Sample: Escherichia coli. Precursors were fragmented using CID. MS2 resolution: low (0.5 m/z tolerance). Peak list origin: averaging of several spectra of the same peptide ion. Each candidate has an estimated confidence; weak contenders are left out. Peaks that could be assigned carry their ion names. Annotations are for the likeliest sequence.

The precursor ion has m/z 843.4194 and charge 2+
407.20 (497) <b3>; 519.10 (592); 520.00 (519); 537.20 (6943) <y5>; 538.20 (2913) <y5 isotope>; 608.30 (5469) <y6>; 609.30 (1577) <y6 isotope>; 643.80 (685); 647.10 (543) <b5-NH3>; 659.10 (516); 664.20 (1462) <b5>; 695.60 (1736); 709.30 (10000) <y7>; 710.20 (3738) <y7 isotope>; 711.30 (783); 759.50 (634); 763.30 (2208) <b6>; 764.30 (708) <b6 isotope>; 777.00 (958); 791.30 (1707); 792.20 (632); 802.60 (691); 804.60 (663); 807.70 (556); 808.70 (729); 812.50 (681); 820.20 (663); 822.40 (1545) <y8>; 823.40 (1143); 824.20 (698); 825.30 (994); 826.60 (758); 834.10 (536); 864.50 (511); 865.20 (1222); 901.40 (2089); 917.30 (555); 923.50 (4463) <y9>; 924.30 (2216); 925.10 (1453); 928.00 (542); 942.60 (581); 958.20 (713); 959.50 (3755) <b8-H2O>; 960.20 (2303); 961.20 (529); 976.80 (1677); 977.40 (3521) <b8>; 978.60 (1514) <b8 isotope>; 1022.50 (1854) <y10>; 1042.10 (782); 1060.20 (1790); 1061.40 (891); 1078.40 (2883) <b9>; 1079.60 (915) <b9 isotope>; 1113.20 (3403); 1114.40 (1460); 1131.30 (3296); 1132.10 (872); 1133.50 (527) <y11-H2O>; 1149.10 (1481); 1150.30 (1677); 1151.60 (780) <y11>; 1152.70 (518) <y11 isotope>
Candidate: MFQQEVTITAPNGLH
Reliability: 99%
Modified residues: none | Share of listed intensity explained: 55% | Source protein: Phosphocarrier protein HPr (ptsH, P0AA04) | Stretches of unproven order: M1-Q3, P11-H15